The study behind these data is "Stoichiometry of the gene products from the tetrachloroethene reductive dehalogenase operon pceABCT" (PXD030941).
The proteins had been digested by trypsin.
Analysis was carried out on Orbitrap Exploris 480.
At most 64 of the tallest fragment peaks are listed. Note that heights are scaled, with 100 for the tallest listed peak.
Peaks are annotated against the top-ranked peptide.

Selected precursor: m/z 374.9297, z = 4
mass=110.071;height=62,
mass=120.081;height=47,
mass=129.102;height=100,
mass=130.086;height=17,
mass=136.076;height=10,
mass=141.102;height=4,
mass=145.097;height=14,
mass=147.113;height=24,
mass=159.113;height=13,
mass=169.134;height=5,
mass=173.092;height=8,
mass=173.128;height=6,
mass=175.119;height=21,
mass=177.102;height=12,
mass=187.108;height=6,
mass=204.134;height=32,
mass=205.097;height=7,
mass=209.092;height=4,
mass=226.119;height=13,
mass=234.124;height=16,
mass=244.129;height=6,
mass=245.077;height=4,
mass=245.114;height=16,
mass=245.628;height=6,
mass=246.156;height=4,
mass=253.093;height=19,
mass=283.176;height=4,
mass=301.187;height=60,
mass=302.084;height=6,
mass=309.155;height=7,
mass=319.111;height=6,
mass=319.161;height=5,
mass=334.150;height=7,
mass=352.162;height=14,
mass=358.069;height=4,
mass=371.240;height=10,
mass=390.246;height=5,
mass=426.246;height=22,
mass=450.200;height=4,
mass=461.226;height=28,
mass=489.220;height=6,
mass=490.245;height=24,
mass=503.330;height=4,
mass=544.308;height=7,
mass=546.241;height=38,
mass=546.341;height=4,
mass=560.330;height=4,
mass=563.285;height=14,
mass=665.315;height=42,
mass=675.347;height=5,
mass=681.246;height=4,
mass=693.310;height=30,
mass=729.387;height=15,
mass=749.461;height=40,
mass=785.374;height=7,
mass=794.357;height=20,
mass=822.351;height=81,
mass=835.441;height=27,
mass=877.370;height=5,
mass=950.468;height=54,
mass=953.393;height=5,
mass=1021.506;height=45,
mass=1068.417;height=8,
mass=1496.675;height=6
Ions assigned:
110.071 → imm(H)
120.081 → imm(F)
129.102 → y1-18
130.086 → y1-17
147.113 → y1
177.102 → internal GF-28
187.108 → y2-17
204.134 → y2
205.097 → internal GF
244.129 → internal DK
245.114 → b4^2+
253.093 → b2
283.176 → y3-18
301.187 → y3
334.150 → b3-18
352.162 → b3
461.226 → a4
489.220 → b4
544.308 → y5
546.241 → b5
665.315 → a6
675.347 → y6
693.310 → b6
794.357 → a7
822.351 → b7
953.393 → b8
1068.417 → b9
Match: HDVHGFEMDKPGK (99%)
PTMs: none; Monoisotopic mass: 1495.6878 Da; Error: +1.3 ppm; Explained intensity: 61%; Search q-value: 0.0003; Residues whose order the peaks leave open: H1-D2